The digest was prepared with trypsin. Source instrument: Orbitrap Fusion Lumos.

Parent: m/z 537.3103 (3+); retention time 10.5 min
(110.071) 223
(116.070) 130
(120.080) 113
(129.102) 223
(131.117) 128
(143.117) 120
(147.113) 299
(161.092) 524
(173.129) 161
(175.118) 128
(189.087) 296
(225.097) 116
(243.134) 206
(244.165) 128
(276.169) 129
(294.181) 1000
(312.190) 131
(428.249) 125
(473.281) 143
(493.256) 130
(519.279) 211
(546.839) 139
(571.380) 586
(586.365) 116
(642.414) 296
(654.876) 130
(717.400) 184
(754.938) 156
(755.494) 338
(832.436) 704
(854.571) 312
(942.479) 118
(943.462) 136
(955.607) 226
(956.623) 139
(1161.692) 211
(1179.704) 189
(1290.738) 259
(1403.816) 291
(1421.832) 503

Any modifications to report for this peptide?
No.

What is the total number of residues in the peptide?
15 amino acid residues.

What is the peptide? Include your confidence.
TSLESHTVLAPLTLK, near certain, 99%

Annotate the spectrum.
imm. H at 110.071; y1-H2O at 129.102; y1 at 147.113; a2 at 161.092; b2 at 189.087; internal SH at 225.097; internal LE at 243.134; internal PLT-H2O at 294.181; internal PLT at 312.190; y10++ at 546.839; y5 at 571.380; y6 at 642.414; y12++ at 654.876; y14++ at 754.938; y7 at 755.494; y8 at 854.571; y9 at 955.607; y11-H2O at 1161.692; y11 at 1179.704; y12-H2O at 1290.738; y13-H2O at 1403.816; y13 at 1421.832

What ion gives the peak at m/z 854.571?
The peak at m/z 854.571 is the ion y8, which here means the last 8 residues (VLAPLTLK), charge 1+.

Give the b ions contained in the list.
b2.

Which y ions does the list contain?
y1, y5, y6, y7, y8, y9, y10, y11, y12, y13 and y14.

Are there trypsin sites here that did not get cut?
No site was missed.